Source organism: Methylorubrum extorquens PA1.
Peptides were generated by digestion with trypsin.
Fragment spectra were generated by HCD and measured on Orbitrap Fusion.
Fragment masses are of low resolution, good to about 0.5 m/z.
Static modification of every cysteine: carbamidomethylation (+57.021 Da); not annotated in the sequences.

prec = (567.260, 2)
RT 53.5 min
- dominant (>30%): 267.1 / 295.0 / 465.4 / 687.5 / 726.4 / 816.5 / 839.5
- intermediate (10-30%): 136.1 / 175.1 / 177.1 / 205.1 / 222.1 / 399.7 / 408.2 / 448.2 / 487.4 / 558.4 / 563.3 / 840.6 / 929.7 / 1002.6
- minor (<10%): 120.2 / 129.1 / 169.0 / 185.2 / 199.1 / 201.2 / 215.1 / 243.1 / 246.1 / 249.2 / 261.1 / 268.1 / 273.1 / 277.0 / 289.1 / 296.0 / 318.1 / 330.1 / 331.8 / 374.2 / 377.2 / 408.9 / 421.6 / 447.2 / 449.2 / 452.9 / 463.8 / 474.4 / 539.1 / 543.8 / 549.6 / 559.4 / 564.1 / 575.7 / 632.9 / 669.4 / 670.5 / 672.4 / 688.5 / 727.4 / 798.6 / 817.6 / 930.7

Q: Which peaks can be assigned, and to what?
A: 175.1 = y1+ +R, 377.2 = y3+ +AM, 448.2 = y4+ +A, 563.3 = y5+ +D, 726.4 = y6+ +Y, 839.5 = y7+ +I, 1002.6 = y8+ +Y, 295.0 = b2+ +MY, 408.2 = b3+ +I, 289.1 = y2-NH3+, 277.0 = b2-H2O+, 267.1 = a2+, 558.4 = parent-H2O++, 136.1 = imm(Y), 449.2 = y4+ isotope, 564.1 = y5+ isotope, 727.4 = y6+ isotope, 840.6 = y7+ isotope

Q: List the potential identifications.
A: MYIYDAAMR
Reliability: 99%